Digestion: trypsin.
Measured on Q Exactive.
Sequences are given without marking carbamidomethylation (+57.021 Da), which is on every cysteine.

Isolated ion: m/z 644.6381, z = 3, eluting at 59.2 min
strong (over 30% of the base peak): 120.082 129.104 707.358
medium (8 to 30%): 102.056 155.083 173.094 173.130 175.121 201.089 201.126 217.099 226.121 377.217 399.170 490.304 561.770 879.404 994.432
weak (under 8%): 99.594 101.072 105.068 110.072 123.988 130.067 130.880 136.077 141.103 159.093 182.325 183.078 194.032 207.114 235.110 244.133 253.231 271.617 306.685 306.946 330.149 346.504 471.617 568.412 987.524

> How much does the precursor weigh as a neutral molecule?
The calculation (m/z − 1.00728) × 3 returns 1930.892 Da.

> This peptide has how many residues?
The peptide has 17 residues.

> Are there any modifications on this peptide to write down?
Modifications to report: none.

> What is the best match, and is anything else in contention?
EAFSLFDKDGDGCITTR [0.99]

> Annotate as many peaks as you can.
a_1 102.056 | imm F 120.082 | a_2 173.094 | int SL-CO 173.130 | y_1 175.121 | b_2-H2O 183.078 | b_2 201.089 | int SL 201.126 | int FS-CO 207.114 | int FS-H2O 217.099 | int FS 235.110 | int DK 244.133 | b_3-H2O 330.149 | y_3 377.217 | y_4 490.304 | y_10^2+ 561.770 | y_6 707.358 | y_8 879.404 | y_9 994.432

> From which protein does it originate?
Calmodulin-like protein 3 (CALML3, P27482), residues 15 to 31.

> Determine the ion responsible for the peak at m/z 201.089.
m/z 201.089 is identified as b_2, representing the first 2 residues (EA), charge 1+.

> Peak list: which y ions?
y1, y3, y4, y6, y8, y9 and y10.